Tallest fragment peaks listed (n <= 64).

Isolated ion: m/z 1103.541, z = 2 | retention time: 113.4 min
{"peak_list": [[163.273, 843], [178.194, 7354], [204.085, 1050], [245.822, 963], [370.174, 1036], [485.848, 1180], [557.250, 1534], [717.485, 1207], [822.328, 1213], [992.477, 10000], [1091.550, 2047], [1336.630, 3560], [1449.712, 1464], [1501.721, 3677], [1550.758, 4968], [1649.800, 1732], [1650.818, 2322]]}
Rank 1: GAEDALVTLNMVPGQSVYGER
Chance of being right: 0.90
Chemical formula: C94H152N26O33S; Theoretical neutral mass: 2205.0736 Da; Matched intensity: 53%; Bonds covered: 6 of 20; Protein's organism: Homo sapiens; Observed mass: 2205.067 Da
Peak labels:
ion	m/z
PGQS internal	370.174
b6	557.250
y9	992.477
y10	1091.550
y12	1336.630
y13	1449.712
y14	1550.758

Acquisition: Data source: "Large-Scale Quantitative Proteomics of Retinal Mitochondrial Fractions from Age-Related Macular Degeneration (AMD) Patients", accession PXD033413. Species sampled: Homo sapiens. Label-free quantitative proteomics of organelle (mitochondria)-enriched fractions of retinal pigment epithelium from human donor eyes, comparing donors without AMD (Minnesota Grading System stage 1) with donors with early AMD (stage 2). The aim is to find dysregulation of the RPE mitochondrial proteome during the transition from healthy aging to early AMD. Recorded for this sample: material: retinal pigment epithelium, organelle-enriched fraction; clinical group: no AMD (Minnesota Grading System stage 1). For digestion, trypsin was used. The experiment used Orbitrap Fusion Lumos as its mass spectrometer.